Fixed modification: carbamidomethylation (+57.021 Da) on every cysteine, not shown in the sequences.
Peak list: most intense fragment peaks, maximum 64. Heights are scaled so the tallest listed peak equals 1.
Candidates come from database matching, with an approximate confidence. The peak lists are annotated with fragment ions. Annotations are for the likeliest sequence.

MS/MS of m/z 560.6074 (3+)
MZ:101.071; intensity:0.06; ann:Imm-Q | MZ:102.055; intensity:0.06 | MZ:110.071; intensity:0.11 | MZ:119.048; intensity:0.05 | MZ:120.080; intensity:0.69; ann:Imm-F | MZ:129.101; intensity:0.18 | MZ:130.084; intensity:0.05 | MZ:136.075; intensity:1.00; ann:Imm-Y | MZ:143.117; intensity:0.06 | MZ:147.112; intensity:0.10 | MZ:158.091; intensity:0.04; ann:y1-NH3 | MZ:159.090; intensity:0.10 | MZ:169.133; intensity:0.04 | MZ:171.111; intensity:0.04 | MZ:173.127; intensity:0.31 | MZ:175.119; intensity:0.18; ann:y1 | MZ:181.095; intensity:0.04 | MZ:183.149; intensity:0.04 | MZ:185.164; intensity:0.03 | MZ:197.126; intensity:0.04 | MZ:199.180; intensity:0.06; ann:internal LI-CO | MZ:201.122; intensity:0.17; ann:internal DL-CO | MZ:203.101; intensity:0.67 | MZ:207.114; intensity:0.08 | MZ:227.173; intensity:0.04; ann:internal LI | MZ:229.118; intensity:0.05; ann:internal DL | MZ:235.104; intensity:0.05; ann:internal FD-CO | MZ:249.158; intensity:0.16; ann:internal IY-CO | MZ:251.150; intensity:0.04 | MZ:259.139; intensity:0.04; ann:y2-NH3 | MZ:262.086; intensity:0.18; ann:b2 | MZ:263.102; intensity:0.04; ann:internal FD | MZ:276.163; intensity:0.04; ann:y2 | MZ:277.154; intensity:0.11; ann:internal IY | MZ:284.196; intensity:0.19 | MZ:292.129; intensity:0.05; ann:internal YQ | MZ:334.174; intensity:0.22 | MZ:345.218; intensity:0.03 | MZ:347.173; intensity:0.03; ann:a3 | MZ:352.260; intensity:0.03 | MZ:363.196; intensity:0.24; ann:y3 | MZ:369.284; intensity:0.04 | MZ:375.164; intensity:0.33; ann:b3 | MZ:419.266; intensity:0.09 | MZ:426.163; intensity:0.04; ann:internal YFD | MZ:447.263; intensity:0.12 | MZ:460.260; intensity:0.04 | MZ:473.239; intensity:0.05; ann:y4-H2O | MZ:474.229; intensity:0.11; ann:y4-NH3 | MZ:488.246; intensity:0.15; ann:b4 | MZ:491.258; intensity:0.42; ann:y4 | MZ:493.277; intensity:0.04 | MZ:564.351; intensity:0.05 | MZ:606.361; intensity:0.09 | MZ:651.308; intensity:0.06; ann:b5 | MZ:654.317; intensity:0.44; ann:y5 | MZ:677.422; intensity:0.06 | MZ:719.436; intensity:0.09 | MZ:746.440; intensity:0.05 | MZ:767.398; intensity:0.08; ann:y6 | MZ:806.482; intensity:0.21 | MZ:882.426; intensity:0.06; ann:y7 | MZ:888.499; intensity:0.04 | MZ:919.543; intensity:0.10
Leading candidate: M[Oxidation]NLIYFDLYQSTR
Probability: 0.99
Modifications: oxidation on M1 | Mass error: -1.3 ppm | Share of listed intensity explained: 58% | Bond coverage: 11 of 12 | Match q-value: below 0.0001 | Order taken from the database: M1-N2

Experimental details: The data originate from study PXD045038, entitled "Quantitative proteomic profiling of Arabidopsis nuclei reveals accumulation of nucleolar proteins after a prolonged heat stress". Sample: Arabidopsis thaliana. Sample details: strain: Col-0; material: seedling nuclei; time: 15-day-old seedlings; medium: MS medium with 1% sucrose; extract: nuclear protein extract. Proteolytic enzyme: trypsin. Mass spectrometer: Q Exactive Plus.